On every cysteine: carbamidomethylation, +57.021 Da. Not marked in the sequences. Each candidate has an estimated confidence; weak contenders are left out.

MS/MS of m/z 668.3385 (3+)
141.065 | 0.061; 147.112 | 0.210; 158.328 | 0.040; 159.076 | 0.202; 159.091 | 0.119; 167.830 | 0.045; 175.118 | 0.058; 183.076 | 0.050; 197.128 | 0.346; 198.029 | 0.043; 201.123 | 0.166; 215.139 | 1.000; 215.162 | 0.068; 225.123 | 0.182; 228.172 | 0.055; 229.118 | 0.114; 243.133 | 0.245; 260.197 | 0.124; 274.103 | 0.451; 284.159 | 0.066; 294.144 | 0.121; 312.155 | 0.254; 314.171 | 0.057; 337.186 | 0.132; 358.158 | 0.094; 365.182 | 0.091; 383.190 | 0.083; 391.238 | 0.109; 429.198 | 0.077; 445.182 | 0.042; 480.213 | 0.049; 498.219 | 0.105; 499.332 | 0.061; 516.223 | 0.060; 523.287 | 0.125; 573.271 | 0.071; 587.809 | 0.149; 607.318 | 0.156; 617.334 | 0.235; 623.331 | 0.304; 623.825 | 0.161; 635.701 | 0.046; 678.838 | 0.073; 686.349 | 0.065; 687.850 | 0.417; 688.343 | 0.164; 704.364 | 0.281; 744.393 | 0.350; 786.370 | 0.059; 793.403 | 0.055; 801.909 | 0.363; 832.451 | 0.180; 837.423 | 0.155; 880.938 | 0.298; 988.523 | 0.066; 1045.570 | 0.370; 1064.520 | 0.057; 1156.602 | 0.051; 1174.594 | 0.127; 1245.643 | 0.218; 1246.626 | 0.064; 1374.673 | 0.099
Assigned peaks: 147.112 y1 | 260.197 y2 | 391.238 y3 | 617.334 y5 | 704.364 y6 | 832.451 y7 | 1045.570 y10 | 523.287 y10++ | 1174.594 y11 | 587.809 y11++ | 1245.643 y12 | 623.331 y12++ | 1374.673 y13 | 687.850 y13++ | 744.393 y14++ | 801.909 y15++ | 837.423 y16++ | 880.938 y17++ | 243.133 b2 | 516.223 b5 | 686.349 y6-H2O | 1156.602 y11-H2O | 678.838 y13-H2O++ | 793.403 y15-NH3++ | 225.123 b2-H2O | 312.155 b3-H2O | 383.190 b4-H2O | 498.219 b5-H2O | 215.139 a2 | 141.065 internal SA-H2O | 159.076 internal SA | 201.123 internal LS | 228.172 internal VK | 229.118 internal DL | 274.103 internal SAD | 314.171 internal LEA | 358.158 internal DLE | 429.198 internal ADLE
Potential peptides:
* ELSADLEAEGGVKSPEMLK, almost certain
Mods: none
Formula: C85H143N21O32S
Mass error: +0.4 ppm
From protein: Nephrocystin 3-like N-terminal domain-containing protein (ASPBRDRAFT_162737, A0A1L9U5M6)
Protein positions: 988-1006
Precursor neutral mass: 2001.994 Da
Residues the ladder does not order: E1-L2, G10-V12, P15-E16

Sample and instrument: The biological material was derived from Aspergillus brasiliensis CBS 101740. Conditions of this sample: strain: CBS 101740; material: conidia; treatment: pulsed light; dose: 1.24 J/cm2. Proteolysis was carried out with trypsin. Spectra were acquired on Q Exactive HF.